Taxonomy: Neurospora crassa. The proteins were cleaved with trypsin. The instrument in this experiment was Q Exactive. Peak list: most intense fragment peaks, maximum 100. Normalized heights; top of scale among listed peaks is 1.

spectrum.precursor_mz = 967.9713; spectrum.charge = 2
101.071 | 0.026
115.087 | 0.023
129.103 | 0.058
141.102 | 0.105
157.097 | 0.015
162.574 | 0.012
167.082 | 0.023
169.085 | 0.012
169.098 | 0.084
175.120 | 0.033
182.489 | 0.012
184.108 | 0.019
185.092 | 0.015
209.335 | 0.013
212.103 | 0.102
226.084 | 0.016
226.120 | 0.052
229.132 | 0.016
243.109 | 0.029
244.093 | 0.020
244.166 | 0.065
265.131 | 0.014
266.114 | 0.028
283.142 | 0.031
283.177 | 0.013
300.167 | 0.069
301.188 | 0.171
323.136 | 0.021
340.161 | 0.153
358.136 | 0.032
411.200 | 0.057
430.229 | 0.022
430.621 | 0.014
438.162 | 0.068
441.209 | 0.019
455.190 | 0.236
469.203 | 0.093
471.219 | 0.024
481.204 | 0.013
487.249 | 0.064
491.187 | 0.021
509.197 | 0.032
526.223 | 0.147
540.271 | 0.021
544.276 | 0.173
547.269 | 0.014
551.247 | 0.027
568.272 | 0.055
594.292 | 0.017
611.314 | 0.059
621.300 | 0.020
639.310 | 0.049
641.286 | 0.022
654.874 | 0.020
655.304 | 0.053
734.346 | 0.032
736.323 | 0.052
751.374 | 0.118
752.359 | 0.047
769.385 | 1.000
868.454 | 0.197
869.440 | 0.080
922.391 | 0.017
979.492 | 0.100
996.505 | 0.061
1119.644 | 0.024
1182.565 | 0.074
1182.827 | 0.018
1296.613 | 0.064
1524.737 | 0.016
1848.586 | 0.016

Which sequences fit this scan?
1) APNQDINWQVPQGGEGPK | secure

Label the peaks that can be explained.
101.07 = imm(Q), 129.10 = y1-H2O, 141.10 = a2, 169.10 = b2, 184.11 = internal PN-CO, 212.10 = internal PN, 226.12 = internal PQ, 243.11 = internal NQ, 244.09 = internal QD, 244.17 = y2, 265.13 = b3-H2O, 266.11 = b3-NH3, 283.14 = b3, 283.18 = y3-H2O, 301.19 = y3, 340.16 = internal PNQ, 358.14 = internal NQD, 411.20 = b4, 430.23 = y4, 455.19 = internal PNQD, 469.20 = internal PQGGE, 471.22 = internal NQDI, 487.25 = y5, 509.20 = b5-NH3, 526.22 = b5, 544.28 = y6, 568.27 = internal PNQDI, 611.31 = a6, 621.30 = b6-H2O, 639.31 = b6, 655.30 = y7-NH3, 736.32 = b7-NH3, 751.37 = y8-H2O, 752.36 = y8-NH3, 769.39 = y8, 868.45 = y9, 922.39 = b8-NH3, 979.49 = y10-NH3, 996.51 = y10, 1296.61 = y12, 1524.74 = y14

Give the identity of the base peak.
m/z 769.385 is y8: the last 8 residues (PQGGEGPK), charge 1+.

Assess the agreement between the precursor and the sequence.
Theoretical m/z = 967.9714, thus error = -0.1 ppm.

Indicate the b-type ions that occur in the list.
b2, b3, b4, b5 and b6.